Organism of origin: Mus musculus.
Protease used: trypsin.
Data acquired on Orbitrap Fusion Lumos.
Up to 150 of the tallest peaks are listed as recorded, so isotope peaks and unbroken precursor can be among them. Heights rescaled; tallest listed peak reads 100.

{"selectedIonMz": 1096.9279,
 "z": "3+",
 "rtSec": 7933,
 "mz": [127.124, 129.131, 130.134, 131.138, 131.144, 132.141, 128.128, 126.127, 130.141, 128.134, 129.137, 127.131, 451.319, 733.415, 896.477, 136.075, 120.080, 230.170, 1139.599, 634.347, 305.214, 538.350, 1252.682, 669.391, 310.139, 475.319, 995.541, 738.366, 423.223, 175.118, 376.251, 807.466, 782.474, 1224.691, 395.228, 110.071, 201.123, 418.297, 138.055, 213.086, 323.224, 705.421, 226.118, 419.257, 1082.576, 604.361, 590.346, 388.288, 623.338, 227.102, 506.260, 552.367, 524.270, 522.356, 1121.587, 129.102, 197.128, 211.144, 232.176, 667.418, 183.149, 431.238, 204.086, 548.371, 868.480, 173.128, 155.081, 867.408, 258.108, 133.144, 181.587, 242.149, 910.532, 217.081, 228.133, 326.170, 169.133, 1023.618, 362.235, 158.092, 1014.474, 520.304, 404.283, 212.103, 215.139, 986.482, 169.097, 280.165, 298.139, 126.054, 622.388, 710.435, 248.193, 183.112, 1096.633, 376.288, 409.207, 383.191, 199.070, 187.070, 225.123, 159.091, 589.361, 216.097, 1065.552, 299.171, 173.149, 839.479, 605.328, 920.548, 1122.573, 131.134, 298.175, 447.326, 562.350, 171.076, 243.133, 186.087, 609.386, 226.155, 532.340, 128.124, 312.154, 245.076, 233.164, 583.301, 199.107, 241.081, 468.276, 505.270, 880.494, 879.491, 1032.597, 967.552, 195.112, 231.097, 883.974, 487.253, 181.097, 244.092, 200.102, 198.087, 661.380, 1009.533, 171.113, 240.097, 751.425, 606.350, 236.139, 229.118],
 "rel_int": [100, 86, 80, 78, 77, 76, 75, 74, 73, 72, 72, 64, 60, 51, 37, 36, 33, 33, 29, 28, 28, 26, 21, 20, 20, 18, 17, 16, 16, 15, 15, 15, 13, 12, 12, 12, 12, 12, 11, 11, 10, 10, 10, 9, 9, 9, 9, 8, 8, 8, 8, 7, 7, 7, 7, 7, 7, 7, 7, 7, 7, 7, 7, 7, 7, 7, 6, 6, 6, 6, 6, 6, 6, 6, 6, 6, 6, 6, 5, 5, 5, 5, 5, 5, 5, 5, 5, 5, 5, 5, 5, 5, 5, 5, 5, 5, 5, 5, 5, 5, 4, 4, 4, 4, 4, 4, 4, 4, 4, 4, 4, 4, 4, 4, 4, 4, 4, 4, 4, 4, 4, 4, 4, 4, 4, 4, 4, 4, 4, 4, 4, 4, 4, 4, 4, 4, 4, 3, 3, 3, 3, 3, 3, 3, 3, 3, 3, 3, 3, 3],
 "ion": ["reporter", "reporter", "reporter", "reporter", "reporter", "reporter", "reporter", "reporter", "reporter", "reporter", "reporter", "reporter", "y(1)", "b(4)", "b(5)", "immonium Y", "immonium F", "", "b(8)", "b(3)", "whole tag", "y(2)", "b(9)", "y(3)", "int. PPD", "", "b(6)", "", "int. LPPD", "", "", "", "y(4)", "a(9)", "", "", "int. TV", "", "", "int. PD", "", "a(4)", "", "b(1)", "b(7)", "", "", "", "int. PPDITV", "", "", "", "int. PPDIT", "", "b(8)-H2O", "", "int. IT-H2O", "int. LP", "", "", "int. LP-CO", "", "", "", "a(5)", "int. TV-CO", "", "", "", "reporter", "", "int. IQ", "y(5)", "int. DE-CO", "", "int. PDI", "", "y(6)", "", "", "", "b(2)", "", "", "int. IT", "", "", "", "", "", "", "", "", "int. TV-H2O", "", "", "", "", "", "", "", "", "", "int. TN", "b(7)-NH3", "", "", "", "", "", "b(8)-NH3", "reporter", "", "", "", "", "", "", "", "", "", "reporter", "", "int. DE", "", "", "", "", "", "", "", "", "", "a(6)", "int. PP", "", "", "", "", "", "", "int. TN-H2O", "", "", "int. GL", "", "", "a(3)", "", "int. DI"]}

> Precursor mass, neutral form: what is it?
3287.762 Da. Working: subtract the proton mass 1.00728 from the m/z, then multiply by 3.

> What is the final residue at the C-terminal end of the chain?
Lysine, written K.

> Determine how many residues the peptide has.
24 residues long.

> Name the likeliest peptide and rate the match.
[TMTpro]-NTNVYVSGLPPDITVDEFIQLMSK[TMTpro] - 99%